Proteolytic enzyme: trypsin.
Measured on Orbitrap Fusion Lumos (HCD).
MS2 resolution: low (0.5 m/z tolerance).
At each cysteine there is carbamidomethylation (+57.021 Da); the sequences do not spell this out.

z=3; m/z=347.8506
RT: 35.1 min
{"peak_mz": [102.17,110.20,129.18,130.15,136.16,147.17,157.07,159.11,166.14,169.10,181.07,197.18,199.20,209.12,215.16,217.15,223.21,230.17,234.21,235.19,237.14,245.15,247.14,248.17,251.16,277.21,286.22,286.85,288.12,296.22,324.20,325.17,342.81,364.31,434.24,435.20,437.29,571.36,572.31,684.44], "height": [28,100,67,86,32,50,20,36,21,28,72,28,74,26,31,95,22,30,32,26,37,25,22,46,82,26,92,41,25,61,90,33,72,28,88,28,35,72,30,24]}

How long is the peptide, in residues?
Residues: 8.

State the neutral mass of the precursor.
1040.530 Da [(m/z − 1.00728) × 3].

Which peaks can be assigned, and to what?
mz,ion
147.17,y1 +K
248.17,y2 +T
434.24,y3 +W
571.36,y4 +H
286.22,y4++
684.44,y5 +L
342.81,y5++
245.15,b2 +DE
129.18,y1-H2O
277.21,y4-H2O++
217.15,a2
110.20,immonium H
159.11,immonium W
435.20,y3 iso1
572.31,y4 iso1

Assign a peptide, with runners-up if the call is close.
DELLHWTK [99%]

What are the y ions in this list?
y1, y2, y3, y4 and y5.

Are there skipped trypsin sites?
None were missed.

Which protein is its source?
Titin (TTN, Q8WZ42), residues 2036 to 2043.